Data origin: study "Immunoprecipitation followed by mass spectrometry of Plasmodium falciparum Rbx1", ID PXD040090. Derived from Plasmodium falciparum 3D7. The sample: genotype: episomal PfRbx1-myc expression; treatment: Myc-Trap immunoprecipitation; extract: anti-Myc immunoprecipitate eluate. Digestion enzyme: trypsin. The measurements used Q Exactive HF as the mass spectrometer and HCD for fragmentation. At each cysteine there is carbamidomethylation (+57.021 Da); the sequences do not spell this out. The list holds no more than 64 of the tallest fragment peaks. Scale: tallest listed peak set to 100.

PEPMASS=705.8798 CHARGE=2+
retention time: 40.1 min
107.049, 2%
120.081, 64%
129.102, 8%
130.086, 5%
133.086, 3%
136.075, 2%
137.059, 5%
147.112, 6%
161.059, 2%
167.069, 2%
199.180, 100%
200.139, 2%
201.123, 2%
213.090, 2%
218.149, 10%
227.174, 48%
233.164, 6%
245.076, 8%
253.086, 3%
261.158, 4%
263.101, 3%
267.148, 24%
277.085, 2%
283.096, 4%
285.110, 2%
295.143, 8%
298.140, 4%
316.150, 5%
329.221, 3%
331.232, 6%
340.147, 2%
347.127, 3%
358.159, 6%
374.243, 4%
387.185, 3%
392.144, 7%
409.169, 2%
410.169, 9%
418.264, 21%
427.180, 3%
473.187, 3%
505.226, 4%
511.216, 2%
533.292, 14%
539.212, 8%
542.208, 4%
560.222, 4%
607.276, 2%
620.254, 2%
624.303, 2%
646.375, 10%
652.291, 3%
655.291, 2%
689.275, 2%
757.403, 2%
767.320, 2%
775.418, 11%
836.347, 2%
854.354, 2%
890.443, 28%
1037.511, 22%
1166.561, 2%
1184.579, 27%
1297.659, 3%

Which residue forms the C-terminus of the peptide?
Lysine (K)

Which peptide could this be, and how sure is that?
* IIFFDEIDSLAK - very strong

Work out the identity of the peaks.
Imm-F: 120.081
y1-H2O: 129.102
y1-NH3: 130.086
y1: 147.112
a2: 199.180
y2-H2O: 200.139
y2-NH3: 201.123
y2: 218.149
b2: 227.174
int. IF-CO: 233.164
int. DE: 245.076
int. IF: 261.158
int. FD: 263.101
int. FF-CO: 267.148
int. FF: 295.143
int. IDS-H2O: 298.140
int. IDS: 316.150
y3: 331.232
int. DEI-H2O: 340.147
int. DEI: 358.159
b3: 374.243
int. DSLA: 387.185
int. FDE: 392.144
int. FFD: 410.169
y4: 418.264
int. DEID: 473.187
int. FDEI: 505.226
y5: 533.292
int. FFDE: 539.212
y6: 646.375
y7-H2O: 757.403
y7: 775.418
y8: 890.443
y9: 1037.511
y10-H2O: 1166.561
y10: 1184.579
y11: 1297.659

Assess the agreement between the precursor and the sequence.
theoretical_mz=705.8794; error=+0.6 ppm.

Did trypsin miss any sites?
The peptide contains none.

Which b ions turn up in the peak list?
b2 and b3.